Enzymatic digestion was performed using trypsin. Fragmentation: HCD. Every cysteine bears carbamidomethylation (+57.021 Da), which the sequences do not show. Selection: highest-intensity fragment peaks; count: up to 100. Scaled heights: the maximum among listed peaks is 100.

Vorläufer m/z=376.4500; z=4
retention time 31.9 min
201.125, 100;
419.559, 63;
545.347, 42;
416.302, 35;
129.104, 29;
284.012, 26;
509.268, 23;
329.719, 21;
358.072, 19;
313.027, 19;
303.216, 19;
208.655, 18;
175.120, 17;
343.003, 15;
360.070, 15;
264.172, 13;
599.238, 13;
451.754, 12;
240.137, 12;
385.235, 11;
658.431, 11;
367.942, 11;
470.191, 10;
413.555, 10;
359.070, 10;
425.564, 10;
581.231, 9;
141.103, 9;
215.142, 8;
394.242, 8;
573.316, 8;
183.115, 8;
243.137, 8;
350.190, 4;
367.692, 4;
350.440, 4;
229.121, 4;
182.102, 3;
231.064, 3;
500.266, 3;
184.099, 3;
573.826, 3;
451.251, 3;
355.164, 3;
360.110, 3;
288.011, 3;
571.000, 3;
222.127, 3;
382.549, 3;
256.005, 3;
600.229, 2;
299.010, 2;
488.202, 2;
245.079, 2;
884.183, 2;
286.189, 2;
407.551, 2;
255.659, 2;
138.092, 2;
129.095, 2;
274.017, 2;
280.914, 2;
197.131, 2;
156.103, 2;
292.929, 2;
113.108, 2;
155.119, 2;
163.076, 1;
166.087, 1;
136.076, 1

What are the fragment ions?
{"a(2)": 201.125, "y(4)": 545.347, "y(3)": 416.302, "y(8)^2": 509.268, "y(5)^2": 329.719, "y(2)": 303.216, "y(3)^2": 208.655, "y(1)": 175.120, "y(4)-H2O^2": 264.172, "y(7)^2": 451.754, "y(6)-H2O^2": 385.235, "y(5)": 658.431, "y(10)^3": 425.564, "int. LE-CO": 215.142, "y(6)^2": 394.242, "y(9)^2": 573.316, "int. LE": 243.137, "b(2)": 229.121, "int. DD": 231.064, "y(8)-H2O^2": 500.266, "int. DDE": 360.110, "y(9)^3": 382.549, "int. EKDD": 488.202, "int. DE": 245.079, "y(2)-NH3": 286.189}

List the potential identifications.
- DLEKDDELELKR (firm)

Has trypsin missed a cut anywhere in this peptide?
Missed after K4 and K11; count 2.

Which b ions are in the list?
b2.

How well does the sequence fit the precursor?
The error is +5.6 ppm, given a calculated m/z of 376.4479.

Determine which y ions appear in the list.
y1, y2, y3, y4, y5, y6, y7, y8, y9 and y10.